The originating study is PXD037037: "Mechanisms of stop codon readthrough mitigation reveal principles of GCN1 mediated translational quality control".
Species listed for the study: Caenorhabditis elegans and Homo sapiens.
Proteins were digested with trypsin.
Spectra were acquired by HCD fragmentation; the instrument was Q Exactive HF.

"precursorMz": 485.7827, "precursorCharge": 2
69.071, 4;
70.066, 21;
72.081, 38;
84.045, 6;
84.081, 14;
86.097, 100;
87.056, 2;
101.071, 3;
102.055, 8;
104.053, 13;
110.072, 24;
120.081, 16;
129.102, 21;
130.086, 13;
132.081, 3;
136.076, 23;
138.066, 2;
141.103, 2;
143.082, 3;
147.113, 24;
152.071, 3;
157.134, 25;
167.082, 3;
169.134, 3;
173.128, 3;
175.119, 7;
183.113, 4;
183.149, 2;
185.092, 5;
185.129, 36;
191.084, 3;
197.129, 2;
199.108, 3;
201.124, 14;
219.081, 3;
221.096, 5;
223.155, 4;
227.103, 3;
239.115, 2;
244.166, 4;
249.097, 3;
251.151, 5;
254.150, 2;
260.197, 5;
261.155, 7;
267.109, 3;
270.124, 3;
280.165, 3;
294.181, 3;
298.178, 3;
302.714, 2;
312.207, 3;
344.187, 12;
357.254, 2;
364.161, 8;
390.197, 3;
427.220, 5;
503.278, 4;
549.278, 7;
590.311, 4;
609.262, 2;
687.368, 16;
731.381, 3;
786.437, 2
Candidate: ALVPSLENK
Probability: 0.99
Modifications: none | Chemical formula: C43H75N11O14 | Error: +1.4 ppm | Backbone bonds with an ion: 7 of 8 | Measured neutral mass: 969.551 Da | Residues the ladder does not order: A1-L2
Fragment assignments: 147.113 is y1, 261.155 is y2, 390.197 is y3, 503.278 is y4, 590.311 is y5, 687.368 is y6, 344.187 is y6(2+), 786.437 is y7, 185.129 is b2, 129.102 is y1-H2O, 130.086 is y1-NH3, 157.134 is a2, 167.082 is internal PS-H2O, 169.134 is internal VP-CO, 173.128 is internal SL-CO, 183.113 is internal SL-H2O, 185.092 is internal PS, 197.129 is internal VP, 201.124 is internal SL, 280.165 is internal PSL-H2O, 298.178 is internal PSL, 427.220 is internal PSLE, 70.066 is imm P, 72.081 is imm V, 84.045 is imm E-H2O, 84.081 is imm K-NH3, 86.097 is imm L/I, 87.056 is imm N, 102.055 is imm E